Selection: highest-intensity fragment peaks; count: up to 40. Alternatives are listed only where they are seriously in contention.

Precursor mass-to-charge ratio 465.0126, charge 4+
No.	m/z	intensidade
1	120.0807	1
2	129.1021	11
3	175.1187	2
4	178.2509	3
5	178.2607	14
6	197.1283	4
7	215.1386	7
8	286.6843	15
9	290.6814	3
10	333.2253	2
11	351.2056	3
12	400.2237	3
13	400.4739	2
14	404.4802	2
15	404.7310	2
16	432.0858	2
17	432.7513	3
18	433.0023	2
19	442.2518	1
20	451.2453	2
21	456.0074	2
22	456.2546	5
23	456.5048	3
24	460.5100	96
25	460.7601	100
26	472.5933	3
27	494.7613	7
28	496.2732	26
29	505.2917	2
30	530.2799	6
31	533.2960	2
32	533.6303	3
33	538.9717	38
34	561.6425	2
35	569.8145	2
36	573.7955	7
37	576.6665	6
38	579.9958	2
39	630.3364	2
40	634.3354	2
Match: ELKARISASAEELRQR
P(correct): 0.99
Alternatives: none close
Modified residues: none
Formula: C77H137N27O26
Error: -0.8 ppm
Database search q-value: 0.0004
Neutral mass: 1856.021 Da
Peak identities: {"y1+": 175.1187, "a2+": 215.1386, "y4++": 286.6843, "b5-H2O++": 290.6814, "y5++": 351.2056, "y14++++": 404.4802, "y14++++ iso1": 404.7310, "y15++++": 432.7513, "y15++++ iso1": 433.0023, "y3-NH3+": 442.2518, "y7++": 451.2453, "prec-H2O++++": 460.5100, "prec-NH3++++": 460.7601, "y12+++": 472.5933, "y8++": 494.7613, "y13+++": 496.2732, "b10-H2O++": 505.2917, "y9++": 530.2799, "y14+++": 538.9717, "b15+++": 561.6425, "b11-H2O++": 569.8145, "y10++": 573.7955, "y15+++": 576.6665, "y11++": 630.3364, "b12-H2O++": 634.3354}

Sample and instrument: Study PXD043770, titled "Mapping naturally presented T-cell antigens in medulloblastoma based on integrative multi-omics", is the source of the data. This sample is of Homo sapiens origin. Tissue lysed in CHAPS buffer; HLA-I (W6/32) and HLA-II (Tü39/L243) immunoaffinity purification, TFA elution, ultrafiltration; some ZipTip C18 desalted, others direct injection; label-free DDA on Orbitrap Fusion Lumos. Enzyme: none (no digestion step). How were the spectra acquired? On Orbitrap Fusion Lumos, using HCD.